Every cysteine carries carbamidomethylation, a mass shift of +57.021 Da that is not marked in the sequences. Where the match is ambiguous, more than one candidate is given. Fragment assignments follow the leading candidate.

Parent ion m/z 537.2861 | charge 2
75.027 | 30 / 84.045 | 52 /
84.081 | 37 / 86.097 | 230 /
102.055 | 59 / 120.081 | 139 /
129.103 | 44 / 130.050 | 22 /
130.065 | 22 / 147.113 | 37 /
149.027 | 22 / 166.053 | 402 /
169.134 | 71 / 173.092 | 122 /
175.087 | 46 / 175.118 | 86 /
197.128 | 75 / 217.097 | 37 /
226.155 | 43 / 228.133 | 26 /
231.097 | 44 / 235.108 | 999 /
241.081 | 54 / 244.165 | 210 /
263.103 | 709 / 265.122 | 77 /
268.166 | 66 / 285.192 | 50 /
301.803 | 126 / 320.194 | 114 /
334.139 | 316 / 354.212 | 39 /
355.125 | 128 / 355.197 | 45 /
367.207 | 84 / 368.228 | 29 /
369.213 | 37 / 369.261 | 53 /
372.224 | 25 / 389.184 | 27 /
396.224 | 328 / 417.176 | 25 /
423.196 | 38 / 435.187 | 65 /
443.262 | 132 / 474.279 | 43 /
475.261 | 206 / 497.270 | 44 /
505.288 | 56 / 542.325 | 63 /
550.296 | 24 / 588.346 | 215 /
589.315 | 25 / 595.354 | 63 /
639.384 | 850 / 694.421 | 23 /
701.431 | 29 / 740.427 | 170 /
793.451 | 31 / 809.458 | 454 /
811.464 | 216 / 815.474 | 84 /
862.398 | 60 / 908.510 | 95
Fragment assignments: 147.113 is y1, 244.165 is y2, 372.224 is y3, 443.262 is y4, 542.325 is y5, 639.384 is y6, 320.194 is y6²⁺, 740.427 is y7, 811.464 is y8, 263.103 is b2, 334.139 is b3, 435.187 is b4, 129.103 is y1-H2O, 226.155 is y2-H2O, 354.212 is y3-H2O, 355.197 is y3-NH3, 793.451 is y8-H2O, 417.176 is b4-H2O, 235.108 is a2, 169.134 is internal PV-CO, 173.092 is internal AT, 197.128 is internal PV, 268.166 is internal PVA, 369.213 is internal ATPV, 396.224 is internal PVAQ, 84.045 is Imm-Q-NH3, 84.081 is Imm-K-NH3, 120.081 is Imm-F
First choice: DFATPVAQPK (very strong, 99%)
Calculated mass: 1072.5553 Da; Matched intensity: 62%; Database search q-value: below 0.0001; Protein: Involucrin repeat protein (SMACR_04816, A0A8S8ZXQ8); Position in protein: 3321-3330; Species: Sordaria macrospora; Precursor neutral mass: 1072.558 Da
Likely also present: EENLLSNVR, 2+, precursor 537.28. Ions: 175.118 is y1, 475.261 is y4, 588.346 is y5, 701.431 is y6, 815.474 is y7

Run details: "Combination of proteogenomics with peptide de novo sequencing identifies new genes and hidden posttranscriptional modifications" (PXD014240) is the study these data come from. The biological source of the sample is Sordaria macrospora. Sample conditions: strain: R19027 (wild type); genotype: wild type; genome: PRJNA391581; material: mycelium; time: 7 days; medium: BMM liquid medium; method: trypsin digestion, pH 8. Digested with trypsin.